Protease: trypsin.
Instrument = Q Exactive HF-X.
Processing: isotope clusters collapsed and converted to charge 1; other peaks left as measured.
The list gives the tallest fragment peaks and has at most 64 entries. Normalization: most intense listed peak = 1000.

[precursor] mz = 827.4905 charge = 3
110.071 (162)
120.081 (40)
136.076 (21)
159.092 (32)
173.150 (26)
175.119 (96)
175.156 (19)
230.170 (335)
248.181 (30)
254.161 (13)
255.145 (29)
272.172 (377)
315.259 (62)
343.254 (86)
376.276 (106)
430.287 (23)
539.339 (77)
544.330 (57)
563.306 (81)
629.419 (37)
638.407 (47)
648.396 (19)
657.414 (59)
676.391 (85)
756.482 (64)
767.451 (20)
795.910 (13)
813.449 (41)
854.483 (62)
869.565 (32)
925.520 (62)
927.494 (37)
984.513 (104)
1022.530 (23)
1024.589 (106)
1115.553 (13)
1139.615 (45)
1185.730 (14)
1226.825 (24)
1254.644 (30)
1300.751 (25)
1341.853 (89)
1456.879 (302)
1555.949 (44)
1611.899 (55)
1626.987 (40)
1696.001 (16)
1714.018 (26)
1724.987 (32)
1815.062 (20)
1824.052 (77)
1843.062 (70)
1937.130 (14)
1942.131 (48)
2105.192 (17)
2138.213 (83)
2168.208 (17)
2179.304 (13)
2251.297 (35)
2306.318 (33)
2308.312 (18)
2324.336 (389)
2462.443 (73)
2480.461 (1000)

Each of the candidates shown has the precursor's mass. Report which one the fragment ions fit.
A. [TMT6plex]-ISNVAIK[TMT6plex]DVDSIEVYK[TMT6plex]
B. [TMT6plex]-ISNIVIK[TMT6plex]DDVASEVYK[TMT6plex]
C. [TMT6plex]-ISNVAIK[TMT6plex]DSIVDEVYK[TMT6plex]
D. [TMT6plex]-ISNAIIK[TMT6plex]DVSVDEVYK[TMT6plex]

The answer is B, [TMT6plex]-ISNIVIK[TMT6plex]DDVASEVYK[TMT6plex].

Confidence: 99%
Peak assignments:
ion	m/z
y1	376.28
y2	539.34
y3	638.41
y4	767.45
y5	854.48
y6	925.52
y7	1024.59
y8	1139.62
y9	1254.64
y10	1611.90
y11	1724.99
y12	1824.05
y13	1937.13
y15	2138.21
b1	343.25
b2	430.29
b3	544.33
b4	657.41
b5	756.48
b6	869.57
b7	1226.83
b8	1341.85
b9	1456.88
b10	1555.95
b11	1626.99
b12	1714.02
b13	1843.06
b14	1942.13
b15	2105.19
b12-H2O	1696.00
a1	315.26
a4	629.42
a13	1815.06
precursor	2480.46
imm Y	136.08
tag ion	230.17